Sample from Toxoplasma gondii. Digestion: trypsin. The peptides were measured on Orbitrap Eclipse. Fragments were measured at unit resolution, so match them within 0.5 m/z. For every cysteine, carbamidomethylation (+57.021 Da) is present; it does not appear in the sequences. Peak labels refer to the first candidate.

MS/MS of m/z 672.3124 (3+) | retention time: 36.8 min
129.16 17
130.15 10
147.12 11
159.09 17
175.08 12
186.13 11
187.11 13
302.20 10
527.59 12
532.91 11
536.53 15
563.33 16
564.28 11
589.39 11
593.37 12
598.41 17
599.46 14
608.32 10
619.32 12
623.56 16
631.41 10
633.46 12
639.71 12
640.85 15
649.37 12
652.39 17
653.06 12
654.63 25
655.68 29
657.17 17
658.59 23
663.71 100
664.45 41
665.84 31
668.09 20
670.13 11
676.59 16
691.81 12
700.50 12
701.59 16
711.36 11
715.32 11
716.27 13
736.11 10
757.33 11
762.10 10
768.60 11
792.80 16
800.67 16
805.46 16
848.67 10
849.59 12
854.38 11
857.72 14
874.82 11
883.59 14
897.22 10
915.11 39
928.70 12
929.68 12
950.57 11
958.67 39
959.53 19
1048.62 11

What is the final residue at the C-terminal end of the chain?
Residue: lysine (K).

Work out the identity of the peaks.
y17++	958.67
y16++	915.11
a2	159.09
y7	805.46
y14++	792.80
y5	563.33
y15++	857.72
b2	187.11
y10++	593.37
y12++	700.50
y1	147.12
y9	1048.62
b10-H2O++	532.91
y13++	736.11
b3	302.20

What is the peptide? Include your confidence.
1. VSDENATLHDQLESAEEK (confidence 0.98)

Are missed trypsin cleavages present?
Zero.

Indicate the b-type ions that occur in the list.
b2 and b3.

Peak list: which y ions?
y1, y5, y7, y9, y10, y12, y13, y14, y15, y16 and y17.

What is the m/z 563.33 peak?
Ion y5 is the peak at m/z 563.33: the last 5 residues (SAEEK), charge 1+.